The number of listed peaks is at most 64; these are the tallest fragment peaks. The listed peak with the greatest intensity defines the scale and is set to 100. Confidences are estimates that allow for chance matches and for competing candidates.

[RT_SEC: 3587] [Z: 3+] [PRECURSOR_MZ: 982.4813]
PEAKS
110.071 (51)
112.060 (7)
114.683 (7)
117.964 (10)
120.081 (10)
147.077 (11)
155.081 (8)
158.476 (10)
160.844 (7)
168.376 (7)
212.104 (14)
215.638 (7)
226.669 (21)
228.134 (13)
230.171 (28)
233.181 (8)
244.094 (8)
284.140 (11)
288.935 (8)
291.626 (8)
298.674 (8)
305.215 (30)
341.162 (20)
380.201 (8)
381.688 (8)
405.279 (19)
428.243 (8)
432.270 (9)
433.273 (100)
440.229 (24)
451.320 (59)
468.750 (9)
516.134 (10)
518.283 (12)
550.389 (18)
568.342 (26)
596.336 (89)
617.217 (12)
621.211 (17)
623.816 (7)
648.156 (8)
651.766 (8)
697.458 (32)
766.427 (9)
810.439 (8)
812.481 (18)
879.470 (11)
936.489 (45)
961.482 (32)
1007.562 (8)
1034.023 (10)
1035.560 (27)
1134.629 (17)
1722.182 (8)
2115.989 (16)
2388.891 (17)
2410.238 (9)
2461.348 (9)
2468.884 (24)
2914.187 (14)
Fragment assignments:
110.071 imm(H)
120.081 imm(F)
228.134 internal VQ
244.094 internal EN
284.140 internal PW
305.215 whole tag
341.162 internal PWG
405.279 a1
433.273 b1
440.229 internal PWGV
451.320 y1
516.134 internal NHC[Methylthio]D
550.389 y2
568.342 a2
596.336 b2
697.458 y3
812.481 y4
879.470 b4
936.489 b5
961.482 y5
1007.562 a6
1035.560 b6
1134.629 b7
2115.989 b15-H2O
Assignment: [TMTpro]-QYPWGVVQVENENHC[Methylthio]DFVK[TMTpro] - 0.99
Elemental formula: C120[13C]14H199N29[15N]4O37S2; Theoretical neutral mass: 2944.4497 Da; Share of listed intensity explained: 64%; Bonds covered: 11 of 18; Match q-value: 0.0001; Stretches of unproven order: P3-W4, Q8-H14

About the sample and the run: Sample origin: Homo sapiens. The sample: strain: LNCaP; material: nuclear lysate. Cleaved with trypsin. Fragmentation was carried out by HCD, with Orbitrap Exploris 480 as the instrument.